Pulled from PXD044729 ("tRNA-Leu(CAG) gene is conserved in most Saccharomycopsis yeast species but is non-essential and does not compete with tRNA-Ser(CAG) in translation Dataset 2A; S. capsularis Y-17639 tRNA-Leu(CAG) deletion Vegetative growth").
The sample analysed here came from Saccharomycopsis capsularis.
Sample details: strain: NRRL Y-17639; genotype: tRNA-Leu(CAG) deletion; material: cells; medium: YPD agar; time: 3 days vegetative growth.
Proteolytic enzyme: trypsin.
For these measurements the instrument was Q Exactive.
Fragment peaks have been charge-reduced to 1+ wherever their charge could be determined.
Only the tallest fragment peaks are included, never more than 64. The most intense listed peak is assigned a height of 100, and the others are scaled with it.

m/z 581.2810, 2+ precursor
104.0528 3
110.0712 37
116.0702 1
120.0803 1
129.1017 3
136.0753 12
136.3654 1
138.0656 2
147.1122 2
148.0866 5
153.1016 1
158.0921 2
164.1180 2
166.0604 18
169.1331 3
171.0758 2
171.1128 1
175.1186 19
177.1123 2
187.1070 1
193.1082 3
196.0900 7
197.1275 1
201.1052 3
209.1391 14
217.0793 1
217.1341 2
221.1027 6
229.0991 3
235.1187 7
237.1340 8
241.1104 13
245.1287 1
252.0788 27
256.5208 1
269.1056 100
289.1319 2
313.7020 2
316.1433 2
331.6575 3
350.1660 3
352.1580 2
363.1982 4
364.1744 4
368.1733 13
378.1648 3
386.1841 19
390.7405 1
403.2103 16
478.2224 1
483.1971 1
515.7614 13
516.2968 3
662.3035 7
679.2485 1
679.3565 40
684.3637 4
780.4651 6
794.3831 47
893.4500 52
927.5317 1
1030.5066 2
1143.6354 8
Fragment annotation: 175.1186 -> y1 +R | 403.2103 -> y3 +PM | 516.2968 -> y4 +I | 679.3565 -> y5 +Y | 794.3831 -> y6 +D | 893.4500 -> y7 +V | 1030.5066 -> y8 +H | 515.7614 -> y8++ | 269.1056 -> b2 +MH | 368.1733 -> b3 +V | 483.1971 -> b4 +D | 158.0921 -> y1-NH3 | 289.1319 -> y2-NH3 | 386.1841 -> y3-NH3 | 350.1660 -> b3-H2O | 241.1104 -> a2 | 201.1052 -> int(PM-CO) | 209.1391 -> int(HV-CO) | 229.0991 -> int(PM) | 237.1340 -> int(HV) | 352.1580 -> int(HVD) | 378.1648 -> int(VDY) | 104.0528 -> imm M | 110.0712 -> imm H | 136.0753 -> imm Y
Peptide: MHVDYIPMR
Reliability: 99%
Mods: none
Theoretical neutral mass: 1160.5471 Da
Mass error: +0.3 ppm
Share of listed intensity explained: 75%
Backbone bonds with an ion: 7 of 8
Precursor neutral mass: 1160.547 Da